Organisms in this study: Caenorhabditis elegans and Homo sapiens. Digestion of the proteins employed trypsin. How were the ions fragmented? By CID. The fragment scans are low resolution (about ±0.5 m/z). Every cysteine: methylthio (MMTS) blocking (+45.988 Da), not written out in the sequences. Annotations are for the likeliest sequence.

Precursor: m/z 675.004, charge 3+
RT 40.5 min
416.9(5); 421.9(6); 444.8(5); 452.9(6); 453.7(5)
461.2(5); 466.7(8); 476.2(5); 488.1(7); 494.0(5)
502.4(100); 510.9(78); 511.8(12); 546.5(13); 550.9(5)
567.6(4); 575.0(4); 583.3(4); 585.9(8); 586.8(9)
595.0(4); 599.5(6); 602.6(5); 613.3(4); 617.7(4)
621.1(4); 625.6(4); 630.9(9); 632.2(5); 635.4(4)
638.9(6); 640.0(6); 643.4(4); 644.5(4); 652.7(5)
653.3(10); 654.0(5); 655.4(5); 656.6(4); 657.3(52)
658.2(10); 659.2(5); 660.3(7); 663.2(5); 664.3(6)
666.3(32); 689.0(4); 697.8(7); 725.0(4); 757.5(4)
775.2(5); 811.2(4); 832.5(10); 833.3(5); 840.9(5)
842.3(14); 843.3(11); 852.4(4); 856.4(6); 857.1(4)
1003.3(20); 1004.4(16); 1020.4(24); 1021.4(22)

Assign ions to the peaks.
476.2 y4+; 852.4 y7+ +YNV; 1020.4 y9+ +PA; 510.9 y9++; 546.5 y10++ +A; 653.3 y12++ +NV; 1003.3 b10+; 502.4 b10++; 586.8 y11-H2O++ or b12++; 1004.4 b10+ iso1

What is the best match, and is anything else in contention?
DPLGQAHNVAPAYNVNSQK 99%